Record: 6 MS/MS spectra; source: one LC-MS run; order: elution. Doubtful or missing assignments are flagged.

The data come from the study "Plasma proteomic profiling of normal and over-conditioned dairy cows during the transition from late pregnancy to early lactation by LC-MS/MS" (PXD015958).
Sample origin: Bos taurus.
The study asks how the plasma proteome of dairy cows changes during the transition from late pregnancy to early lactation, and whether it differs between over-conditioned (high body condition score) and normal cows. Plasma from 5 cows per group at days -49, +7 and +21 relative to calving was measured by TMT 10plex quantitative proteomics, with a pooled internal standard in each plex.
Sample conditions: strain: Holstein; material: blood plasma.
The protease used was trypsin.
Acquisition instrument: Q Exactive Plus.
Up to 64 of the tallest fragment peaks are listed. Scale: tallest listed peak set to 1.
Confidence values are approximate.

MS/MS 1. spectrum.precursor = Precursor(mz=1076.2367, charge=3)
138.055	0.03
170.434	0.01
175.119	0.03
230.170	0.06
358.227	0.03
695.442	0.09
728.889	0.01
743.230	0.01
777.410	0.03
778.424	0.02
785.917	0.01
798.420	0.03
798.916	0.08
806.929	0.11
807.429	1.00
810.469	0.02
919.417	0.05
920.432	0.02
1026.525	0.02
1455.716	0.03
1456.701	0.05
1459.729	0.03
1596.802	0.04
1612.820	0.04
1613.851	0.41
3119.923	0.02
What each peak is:
b9^2	807.429
b9	1613.851
b9-NH3^2	798.916
whole tag	230.170
y15	1612.820
b9-H2O^2	798.420
b1	358.227
y1	175.119
y7-H2O	778.424
Peptide call: [+229.1629]-QIC[+57.0215]M[+15.9949]K[+229.1629]FYAPVC[+57.0215]RSGSGLVGHQVTR at M+1
Confidence: 50%
Could also be: [+229.1629]-QIC[+57.0215]MK[+229.1629]FYAP[+15.9949]VC[+57.0215]RSGSGLVGHQVTR at M+1, 10%

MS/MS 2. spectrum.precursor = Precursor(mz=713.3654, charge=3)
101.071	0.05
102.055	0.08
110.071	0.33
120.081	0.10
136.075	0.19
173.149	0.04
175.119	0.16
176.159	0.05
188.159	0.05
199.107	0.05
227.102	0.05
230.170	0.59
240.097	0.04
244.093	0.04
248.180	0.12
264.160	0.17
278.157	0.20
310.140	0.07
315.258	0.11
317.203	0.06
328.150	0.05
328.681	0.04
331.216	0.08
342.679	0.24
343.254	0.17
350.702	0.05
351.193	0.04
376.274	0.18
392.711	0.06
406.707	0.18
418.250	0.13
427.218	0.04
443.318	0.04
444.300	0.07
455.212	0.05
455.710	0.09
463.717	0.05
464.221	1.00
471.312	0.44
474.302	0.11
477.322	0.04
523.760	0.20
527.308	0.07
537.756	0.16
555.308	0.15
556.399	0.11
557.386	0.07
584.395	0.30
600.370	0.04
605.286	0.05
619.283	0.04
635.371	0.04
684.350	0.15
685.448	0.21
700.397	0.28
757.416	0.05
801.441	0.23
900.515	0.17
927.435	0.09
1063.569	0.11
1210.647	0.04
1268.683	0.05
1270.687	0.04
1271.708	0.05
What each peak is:
b6^2	464.221
whole tag	230.170
immonium H	110.071
y6	700.397
b4^2	342.679
y7	801.441
b3^2	278.157
immonium Y	136.075
b5^2	406.707
y8	900.515
y1	175.119
b7^2	537.756
b3	555.308
b4	684.350
b2	418.250
y9	1063.569
y4	474.302
immonium F	120.081
b6-NH3^2	455.710
b6	927.435
immonium E	102.055
int. TPE-H2O	310.140
a3	527.308
b1	317.203
y7-NH3^2	392.711
int. PE	227.102
int. TPE	328.150
immonium Q	101.071
int. TP	199.107
y6^2	350.702
b6-H2O^2	455.212
int. VTPE	427.218
y10	1210.647
b8^2	619.283
int. QD	244.093
Peptide call: [+229.1629]-STHEQDFYVTPETVVR at M+1
Confidence: 99%
Could also be: n/a

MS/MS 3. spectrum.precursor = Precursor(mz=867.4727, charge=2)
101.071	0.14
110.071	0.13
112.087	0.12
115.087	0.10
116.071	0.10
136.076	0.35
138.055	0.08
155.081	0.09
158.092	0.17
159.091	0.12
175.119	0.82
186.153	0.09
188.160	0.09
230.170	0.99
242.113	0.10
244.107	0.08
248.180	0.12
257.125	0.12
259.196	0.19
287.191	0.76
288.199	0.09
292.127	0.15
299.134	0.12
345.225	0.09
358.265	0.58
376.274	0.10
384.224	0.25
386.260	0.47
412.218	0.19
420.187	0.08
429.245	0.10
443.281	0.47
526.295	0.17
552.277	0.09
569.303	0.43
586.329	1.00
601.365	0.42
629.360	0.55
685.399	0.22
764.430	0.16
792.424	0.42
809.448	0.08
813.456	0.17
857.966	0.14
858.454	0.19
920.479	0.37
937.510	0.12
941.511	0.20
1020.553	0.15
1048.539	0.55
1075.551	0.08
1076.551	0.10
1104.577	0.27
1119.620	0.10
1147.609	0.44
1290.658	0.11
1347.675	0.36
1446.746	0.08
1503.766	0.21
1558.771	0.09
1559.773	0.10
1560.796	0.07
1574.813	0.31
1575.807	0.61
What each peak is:
y6	586.329
whole tag	230.170
y1	175.119
y6-NH3	569.303
immonium Y	136.076
y10	1104.577
y7	685.399
y9	941.511
p-H2O^2	858.454
int. PGSGL	412.218
y8	813.456
y1-NH3	158.092
immonium Q	101.071
int. PGSG	299.134
immonium W	159.091
immonium R-NH3	112.087
y11	1290.658
int. PGS	242.113
y3	345.225
y2	288.199
int. YQQ	420.187
Peptide call: [+229.1629]-VDWYQQVPGSGLR
Confidence: 90%
Could also be: n/a

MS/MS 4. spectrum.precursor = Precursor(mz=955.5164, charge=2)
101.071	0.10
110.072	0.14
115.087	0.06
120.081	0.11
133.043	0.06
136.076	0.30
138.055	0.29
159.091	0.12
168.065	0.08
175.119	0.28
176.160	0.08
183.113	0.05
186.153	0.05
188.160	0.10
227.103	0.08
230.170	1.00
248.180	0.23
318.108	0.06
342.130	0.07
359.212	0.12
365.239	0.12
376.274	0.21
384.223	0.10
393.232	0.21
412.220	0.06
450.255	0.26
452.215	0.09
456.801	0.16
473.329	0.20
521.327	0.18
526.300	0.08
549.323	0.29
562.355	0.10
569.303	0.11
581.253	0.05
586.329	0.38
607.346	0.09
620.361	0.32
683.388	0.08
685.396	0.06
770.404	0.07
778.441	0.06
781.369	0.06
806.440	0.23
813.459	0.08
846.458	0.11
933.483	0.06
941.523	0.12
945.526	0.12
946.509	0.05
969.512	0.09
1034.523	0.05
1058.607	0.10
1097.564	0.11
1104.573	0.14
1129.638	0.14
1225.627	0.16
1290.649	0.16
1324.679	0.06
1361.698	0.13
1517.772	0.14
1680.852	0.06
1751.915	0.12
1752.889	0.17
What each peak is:
whole tag	230.170
y6	586.329
b4	620.361
immonium Y	136.076
y1	175.119
b5	806.440
b1	393.232
y11	1290.649
b8	1225.627
y14	1517.772
y10	1104.573
y9	941.523
immonium W	159.091
a1	365.239
y6-NH3	569.303
b7	1097.564
immonium Q	101.071
b6	969.512
y8	813.459
b9	1324.679
a5	778.441
int. PGSGL	412.220
y7	685.396
p-H2O^2	946.509
Peptide call: [+229.1629]-YAVGWYQQVPGSGLR
Confidence: 90%
Could also be: n/a

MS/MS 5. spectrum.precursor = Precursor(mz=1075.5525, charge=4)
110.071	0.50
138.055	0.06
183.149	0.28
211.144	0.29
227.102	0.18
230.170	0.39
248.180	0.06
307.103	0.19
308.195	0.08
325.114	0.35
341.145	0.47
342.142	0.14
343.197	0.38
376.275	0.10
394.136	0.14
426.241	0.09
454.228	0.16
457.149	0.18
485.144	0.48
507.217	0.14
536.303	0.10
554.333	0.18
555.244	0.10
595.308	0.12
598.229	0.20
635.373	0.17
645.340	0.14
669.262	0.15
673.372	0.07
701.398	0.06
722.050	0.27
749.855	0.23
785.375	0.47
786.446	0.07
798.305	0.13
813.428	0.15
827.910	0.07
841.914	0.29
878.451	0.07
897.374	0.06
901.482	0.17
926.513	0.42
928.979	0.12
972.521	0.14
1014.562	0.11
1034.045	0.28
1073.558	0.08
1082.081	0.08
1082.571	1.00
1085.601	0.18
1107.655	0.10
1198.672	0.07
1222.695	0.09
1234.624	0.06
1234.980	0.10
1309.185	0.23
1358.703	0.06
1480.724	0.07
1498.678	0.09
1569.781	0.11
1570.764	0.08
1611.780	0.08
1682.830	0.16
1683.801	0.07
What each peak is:
y15^2	1082.571
immonium H	110.071
int. PEN	341.145
b11^2	785.375
whole tag	230.170
b12^2	841.914
y14^2	1034.045
y15^3	722.050
b10^2	749.855
y19^2	1309.185
y5^2	554.333
y3	635.373
int. IPEN	454.228
b12	1682.830
int. PPLTAD	595.308
y12^2	928.979
y2	536.303
y5	1107.655
y1	376.275
y6	1222.695
y15-H2O^2	1073.558
int. LPP	308.195
int. AEDK[+229.1629]	673.372
y11^2	878.451
Peptide call: [+229.1629]-SHC[+57.0215]IAEVEK[+100.0160]DAIPENLPPLTADFAEDK[+229.1629]DVC[+57.0215]K[+229.1629]
Confidence: 35%
Could also be: n/a

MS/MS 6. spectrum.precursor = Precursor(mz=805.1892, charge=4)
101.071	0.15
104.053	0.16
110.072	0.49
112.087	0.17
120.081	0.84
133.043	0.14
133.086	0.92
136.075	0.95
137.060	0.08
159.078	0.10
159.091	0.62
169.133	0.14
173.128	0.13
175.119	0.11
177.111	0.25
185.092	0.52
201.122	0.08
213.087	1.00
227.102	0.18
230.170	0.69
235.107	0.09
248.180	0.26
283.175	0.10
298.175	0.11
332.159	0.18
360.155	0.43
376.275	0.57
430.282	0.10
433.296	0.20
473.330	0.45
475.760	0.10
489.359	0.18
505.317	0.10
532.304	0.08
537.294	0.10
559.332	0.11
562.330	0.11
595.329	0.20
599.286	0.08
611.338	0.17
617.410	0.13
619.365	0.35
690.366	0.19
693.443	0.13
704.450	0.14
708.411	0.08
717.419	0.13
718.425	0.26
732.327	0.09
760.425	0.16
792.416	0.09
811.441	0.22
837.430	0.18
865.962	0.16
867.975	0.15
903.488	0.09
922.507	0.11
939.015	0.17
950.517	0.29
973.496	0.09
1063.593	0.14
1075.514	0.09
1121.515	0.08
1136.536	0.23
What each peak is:
immonium F	120.081
whole tag	230.170
immonium W	159.091
y1	376.275
immonium H	110.072
y3	619.365
y4	718.425
b12^2	811.441
b15^2	939.015
immonium Q	101.071
b13^2	867.975
immonium C(cam)	133.043
y2	505.317
b6	973.496
b14^2	903.488
Peptide call: [+229.1629]-GQFPWQVLLHGEIAAFC[+57.0215]GGSIVNEK[+229.1629] at M+2
Confidence: 80%
Could also be: n/a